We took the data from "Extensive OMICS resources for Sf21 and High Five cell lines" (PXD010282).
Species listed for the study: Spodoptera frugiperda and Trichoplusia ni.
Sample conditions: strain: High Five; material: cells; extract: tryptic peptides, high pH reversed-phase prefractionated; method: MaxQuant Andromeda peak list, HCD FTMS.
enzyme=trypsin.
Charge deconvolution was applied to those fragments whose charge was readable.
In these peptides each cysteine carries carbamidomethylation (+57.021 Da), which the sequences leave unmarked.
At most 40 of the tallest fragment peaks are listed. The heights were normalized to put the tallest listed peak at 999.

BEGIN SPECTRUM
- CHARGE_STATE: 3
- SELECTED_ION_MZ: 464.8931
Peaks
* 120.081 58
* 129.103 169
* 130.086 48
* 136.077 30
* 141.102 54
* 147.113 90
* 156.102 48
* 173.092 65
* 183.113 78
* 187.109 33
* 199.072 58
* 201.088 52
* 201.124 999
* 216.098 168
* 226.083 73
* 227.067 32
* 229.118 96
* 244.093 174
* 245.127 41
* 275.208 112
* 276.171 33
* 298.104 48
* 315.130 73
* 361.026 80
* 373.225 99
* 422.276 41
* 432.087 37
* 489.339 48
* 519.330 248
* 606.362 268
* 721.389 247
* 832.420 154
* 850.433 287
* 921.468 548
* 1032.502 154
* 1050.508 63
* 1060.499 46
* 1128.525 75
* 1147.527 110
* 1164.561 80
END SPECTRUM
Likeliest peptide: DLNEAEDSPFKK 0.99
Precursor mass error: +0.4 ppm
Intensity explained: 87%
Precursor neutral mass: 1391.657 Da
Annotation: y1 = 147.113; y2 = 275.208; y3 = 422.276; y4 = 519.330; y5 = 606.362; y6 = 721.389; y7 = 850.433; y8 = 921.468; y9 = 1050.508; y10 = 1164.561; b2 = 229.118; y1-H2O = 129.103; y1-NH3 = 130.086; y7-H2O = 832.420; y9-H2O = 1032.502; y10-NH3 = 1147.527; a2 = 201.124; int. EA-CO = 173.092; int. EA = 201.088; int. NE-CO = 216.098; int. NE-H2O = 226.083; int. NE = 244.093; int. PF = 245.127; int. FK = 276.171; int. NEA = 315.130; int. PFK = 373.225; Imm-F = 120.081